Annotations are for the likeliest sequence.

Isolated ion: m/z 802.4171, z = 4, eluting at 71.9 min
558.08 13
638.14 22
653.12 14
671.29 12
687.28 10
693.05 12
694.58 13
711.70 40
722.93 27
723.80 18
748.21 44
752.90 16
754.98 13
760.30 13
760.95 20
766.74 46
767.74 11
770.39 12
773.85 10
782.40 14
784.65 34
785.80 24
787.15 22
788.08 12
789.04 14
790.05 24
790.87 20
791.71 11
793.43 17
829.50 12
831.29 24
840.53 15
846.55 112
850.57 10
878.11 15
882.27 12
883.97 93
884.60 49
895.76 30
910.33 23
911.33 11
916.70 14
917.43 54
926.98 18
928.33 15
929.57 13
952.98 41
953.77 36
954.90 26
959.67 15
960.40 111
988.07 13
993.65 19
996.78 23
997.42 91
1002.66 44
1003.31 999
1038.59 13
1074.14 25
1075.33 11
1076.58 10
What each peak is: y(12) 2+ 760.95; y(16) 2+ 952.98; y(18) 2+ +NQ 1074.14; y(21) 3+ +IEM(+15.99) 846.55; y(22) 3+ +I 883.97; b(18) 2+ 1003.31
Best candidate: EEEAVIIEM(+15.99)NQAVTLTFALRYLNFFTK, 0.90
PTMs: oxidation on M9 | Calculated mass: 3205.6369 Da | Error: +0.7 ppm | Matched intensity: 51% | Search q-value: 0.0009 | Precursor neutral mass: 3205.639 Da | Order taken from the database: E1-V5, I7-M9, N10-Q11, A12-L15, T16-A18, L19-K27

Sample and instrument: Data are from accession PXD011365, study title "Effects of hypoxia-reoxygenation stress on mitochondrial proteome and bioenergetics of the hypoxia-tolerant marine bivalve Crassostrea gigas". The sample is from Magallana gigas. Sample conditions: material: gill mitochondria. Digestion was done with trypsin. The fragmentation method was CID. MS2 resolution: low (0.5 m/z tolerance).